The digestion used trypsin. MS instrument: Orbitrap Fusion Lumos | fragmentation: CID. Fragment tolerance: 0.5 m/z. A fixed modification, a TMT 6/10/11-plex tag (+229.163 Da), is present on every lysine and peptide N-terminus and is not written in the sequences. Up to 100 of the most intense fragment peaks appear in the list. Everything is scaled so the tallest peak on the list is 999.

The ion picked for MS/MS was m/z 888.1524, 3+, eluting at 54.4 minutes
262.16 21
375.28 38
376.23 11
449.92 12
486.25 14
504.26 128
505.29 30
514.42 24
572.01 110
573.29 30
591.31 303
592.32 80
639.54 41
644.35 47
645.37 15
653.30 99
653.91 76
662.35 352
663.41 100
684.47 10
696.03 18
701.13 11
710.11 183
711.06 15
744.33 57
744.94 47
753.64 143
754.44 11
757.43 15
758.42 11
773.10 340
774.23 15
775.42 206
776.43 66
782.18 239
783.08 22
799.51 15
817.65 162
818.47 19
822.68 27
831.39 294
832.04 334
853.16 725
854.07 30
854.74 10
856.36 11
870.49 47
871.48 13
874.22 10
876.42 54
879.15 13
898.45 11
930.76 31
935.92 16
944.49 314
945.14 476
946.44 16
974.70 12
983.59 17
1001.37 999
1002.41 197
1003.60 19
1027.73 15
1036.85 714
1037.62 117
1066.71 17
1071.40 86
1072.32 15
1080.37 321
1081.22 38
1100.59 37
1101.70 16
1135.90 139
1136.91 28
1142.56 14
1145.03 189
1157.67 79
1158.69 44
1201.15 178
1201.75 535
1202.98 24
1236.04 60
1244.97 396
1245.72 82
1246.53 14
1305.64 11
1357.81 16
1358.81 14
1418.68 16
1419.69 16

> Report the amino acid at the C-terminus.
It is arginine (R).

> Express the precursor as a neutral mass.
2661.435 Da, the result of (m/z minus 1.00728) times 3.

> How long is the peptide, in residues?
22 residues in total.

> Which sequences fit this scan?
{"GFHLDVEDYLSGVLILASELSR": "99%"}

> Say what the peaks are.
y(2) (262.16); y(3) (375.28); y(3) iso1 (376.23); y(4) (504.26); y(4) iso1 (505.29); b(7) 2+ (514.42); b(8) 2+ (572.01); y(5)-H2O (573.29); y(5) (591.31); y(5) iso1 (592.32); y(6)-H2O (644.35); y(6)-H2O iso1 (645.37); b(9) 2+ (653.30); y(6) (662.35); y(6) iso1 (663.41); b(10) 2+ (710.11); b(11) 2+ (753.64); b(12)-H2O 2+ (773.10); y(7) (775.42); y(7) iso1 (776.43); b(12) 2+ (782.18); b(13) 2+ (831.39); b(15) 2+ (944.49); b(16) 2+ (1001.37); b(17) 2+ (1036.85); b(18) 2+ (1080.37); y(10) (1100.59); y(10) iso1 (1101.70); b(19) 2+ (1145.03); y(11) (1157.67); y(11) iso1 (1158.69); b(20) 2+ (1201.15); b(21) 2+ (1244.97); y(13) (1357.81); y(13) iso1 (1358.81)

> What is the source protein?
Translin (TSN, Q15631), residues 132 to 153.

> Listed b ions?
b7, b8, b9, b10, b11, b12, b13, b15, b16, b17, b18, b19, b20 and b21.